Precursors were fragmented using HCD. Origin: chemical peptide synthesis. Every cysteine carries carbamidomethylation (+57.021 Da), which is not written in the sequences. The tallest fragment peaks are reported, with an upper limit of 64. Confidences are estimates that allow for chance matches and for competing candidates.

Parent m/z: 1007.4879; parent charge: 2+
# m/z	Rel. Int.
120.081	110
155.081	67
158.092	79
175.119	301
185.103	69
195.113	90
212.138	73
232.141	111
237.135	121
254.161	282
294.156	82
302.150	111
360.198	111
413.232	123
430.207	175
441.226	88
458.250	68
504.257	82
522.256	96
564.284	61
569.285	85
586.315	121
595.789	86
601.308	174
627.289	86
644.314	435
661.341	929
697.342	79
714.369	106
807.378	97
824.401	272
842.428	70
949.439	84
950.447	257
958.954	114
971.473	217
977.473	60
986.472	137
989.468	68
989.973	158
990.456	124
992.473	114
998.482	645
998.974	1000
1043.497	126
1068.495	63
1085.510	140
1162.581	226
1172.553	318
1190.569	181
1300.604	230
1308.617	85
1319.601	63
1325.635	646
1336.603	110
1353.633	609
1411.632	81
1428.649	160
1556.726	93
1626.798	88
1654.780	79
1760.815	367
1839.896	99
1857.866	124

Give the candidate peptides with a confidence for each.
PRGFQQQSNFYPGFQGR
Confidence in the match: 99%
Runners-up: n/a

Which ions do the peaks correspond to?
immonium F = 120.08; int PG = 155.08; y1-NH3 = 158.09; y1 = 175.12; y2 = 232.14; b2-NH3 = 237.14; b2 = 254.16; b3-NH3 = 294.16; int PGF = 302.15; y3 = 360.20; int PGFQ = 430.21; b4-NH3 = 441.23; b4 = 458.25; b9++ = 522.26; y5 = 564.28; b5-NH3 = 569.29; b5 = 586.32; b10++ = 595.79; y6-NH3 = 644.31; y6 = 661.34; b6-NH3 = 697.34; b6 = 714.37; y7-NH3 = 807.38; y7 = 824.40; b7 = 842.43; y16-NH3++ = 950.45; y16++ = 958.95; y8 = 971.47; precursor-H2O++ = 998.48; precursor-NH3++ = 998.97; b9 = 1043.50; y9-NH3 = 1068.50; y9 = 1085.51; a10 = 1162.58; y10 = 1172.55; b10 = 1190.57; y11 = 1300.60; a11 = 1325.64; b11-NH3 = 1336.60; b11 = 1353.63; y12-NH3 = 1411.63; y12 = 1428.65; y13 = 1556.73; b14 = 1654.78; y15 = 1760.82

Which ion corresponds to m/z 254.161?
m/z 254.161 represents b2, namely the first 2 residues (PR), charge 1+.